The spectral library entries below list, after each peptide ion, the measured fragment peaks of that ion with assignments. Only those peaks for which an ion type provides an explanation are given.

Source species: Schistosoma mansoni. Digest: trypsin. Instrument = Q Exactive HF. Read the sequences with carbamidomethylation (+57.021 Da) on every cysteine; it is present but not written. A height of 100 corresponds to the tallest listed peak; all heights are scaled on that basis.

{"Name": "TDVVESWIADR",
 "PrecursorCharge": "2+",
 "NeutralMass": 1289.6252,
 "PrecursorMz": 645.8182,
 "ms2": [[112.0869, 2, "Imm-R-NH3"], [158.0914, 2, "y1-NH3"], [171.1486, 7, "internal VV-CO"], [175.1187, 28, "y1"], [189.0865, 8, "a2"], [199.1431, 4, "internal VV"], [201.1227, 2, "internal VE-CO"], [217.0814, 40, "b2"], [229.1175, 3, "internal VE"], [288.1539, 5, "a3"], [290.1454, 3, "y2"], [298.1381, 1, "b3-H2O"], [316.1494, 29, "b3"], [344.1555, 2, "y3-NH3"], [361.1825, 8, "y3"], [415.2178, 2, "b4"], [474.2660, 14, "y4"], [502.2262, 2, "internal VESW"], [660.3446, 15, "y5"], [747.3763, 53, "y6"], [858.4102, 10, "y7-H2O"], [876.4171, 100, "y7"], [975.4867, 77, "y8"], [1074.5527, 19, "y9"]]}
Estimated probability: 99%

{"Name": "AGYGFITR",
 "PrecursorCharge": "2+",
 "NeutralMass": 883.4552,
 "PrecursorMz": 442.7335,
 "ms2": [[74.0606, 2, "Imm-T"], [86.0969, 64, "Imm-L/I"], [101.0710, 9, "a2"], [112.0869, 1, "Imm-R-NH3"], [120.0808, 18, "Imm-F"], [129.0655, 8, "b2"], [136.0755, 100, "Imm-Y"], [158.0916, 4, "y1-NH3"], [175.1187, 20, "y1"], [177.1018, 2, "internal GF-CO"], [187.1437, 2, "internal IT-CO"], [193.0970, 14, "internal GY-CO"], [197.1279, 4, "internal IT-H2O"], [205.0960, 2, "internal GF"], [215.1384, 3, "internal IT"], [221.0915, 6, "internal GY"], [276.1658, 9, "y2"], [372.2232, 1, "y3-NH3"], [389.2491, 13, "y3"], [536.3188, 24, "y4"], [593.3392, 96, "y5"], [756.4021, 11, "y6"], [813.4229, 12, "y7"]]}
Estimated probability: 99%

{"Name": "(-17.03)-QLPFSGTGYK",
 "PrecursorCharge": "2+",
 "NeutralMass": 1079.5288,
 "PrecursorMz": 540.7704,
 "ms2": [[197.1279, 10, "a2"], [217.1330, 37, "internal PF-CO"], [245.1277, 9, "internal PF"], [310.1757, 5, "y2"], [367.1970, 9, "y3"], [428.7135, 6, "y8++"], [525.2664, 16, "y5"], [612.2957, 91, "y6"], [759.3640, 100, "y7"], [856.4172, 11, "y8"]]}
Estimated probability: 99%

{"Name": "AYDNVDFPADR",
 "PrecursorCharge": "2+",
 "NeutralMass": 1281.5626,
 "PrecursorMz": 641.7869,
 "ms2": [[120.0810, 16, "Imm-F"], [136.0753, 71, "Imm-Y"], [175.1187, 39, "y1"], [207.1123, 47, "a2"], [230.0773, 15, "internal DN"], [235.1076, 24, "b2"], [279.0973, 5, "internal YD"], [329.1453, 5, "internal DNV"], [350.1334, 8, "b3"], [441.2077, 6, "y4-NH3"], [458.2345, 40, "y4"], [605.3022, 100, "y5"], [720.3300, 78, "y6"], [819.4023, 11, "y7"], [933.4374, 32, "y8"], [1048.4691, 28, "y9"]]}
Estimated probability: 99%